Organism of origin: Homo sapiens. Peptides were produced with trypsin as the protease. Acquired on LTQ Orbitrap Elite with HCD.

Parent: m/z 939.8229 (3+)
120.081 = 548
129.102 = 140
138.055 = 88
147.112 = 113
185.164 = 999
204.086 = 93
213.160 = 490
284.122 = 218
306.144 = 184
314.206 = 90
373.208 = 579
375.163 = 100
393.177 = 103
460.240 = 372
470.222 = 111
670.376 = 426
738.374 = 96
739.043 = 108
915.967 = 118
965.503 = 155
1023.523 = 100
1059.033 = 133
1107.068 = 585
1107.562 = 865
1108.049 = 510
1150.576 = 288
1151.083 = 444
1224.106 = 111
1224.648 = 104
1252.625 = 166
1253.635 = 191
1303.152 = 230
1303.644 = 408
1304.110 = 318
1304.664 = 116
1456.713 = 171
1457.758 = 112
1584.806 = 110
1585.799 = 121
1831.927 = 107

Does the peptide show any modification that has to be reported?
No modification to report.

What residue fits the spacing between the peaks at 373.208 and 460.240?
Peak-to-peak difference 87.032; matches serine (S), residue mass 87.032.

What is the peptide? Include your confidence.
LVTGFSPADVFVQWMQRGQPLSPEK
Chance of being right: 99%

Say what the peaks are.
147.11 -> y1+, 373.21 -> y3+, 460.24 -> y4+, 670.38 -> y6+, 1584.81 -> y13+, 915.97 -> y15++, 965.50 -> y16++, 1107.07 -> y19++, 1150.58 -> y20++, 1224.11 -> y21++, 1252.63 -> y22++, 1303.15 -> y23++, 213.16 -> b2+, 314.21 -> b3+, 129.10 -> y1-H2O+, 1253.64 -> y11-NH3+, 185.16 -> a2+, 284.12 -> int. PAD, 306.14 -> int. TGF, 393.18 -> int. TGFS, 120.08 -> imm(F), 1107.56 -> y19++ 13C, 1151.08 -> y20++ 13C, 1303.64 -> y23++ 13C, 1585.80 -> y13+ 13C

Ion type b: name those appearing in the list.
b2 and b3.

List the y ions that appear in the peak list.
y1, y3, y4, y6, y13, y15, y16, y19, y20, y21, y22 and y23.

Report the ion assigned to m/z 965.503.
You are looking at y16++ at m/z 965.503, which corresponds to the last 16 residues (VFVQWMQRGQPLSPEK), charge 2+.

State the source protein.
Immunoglobulin heavy constant mu (IGHM, P01871), residues 352 to 376.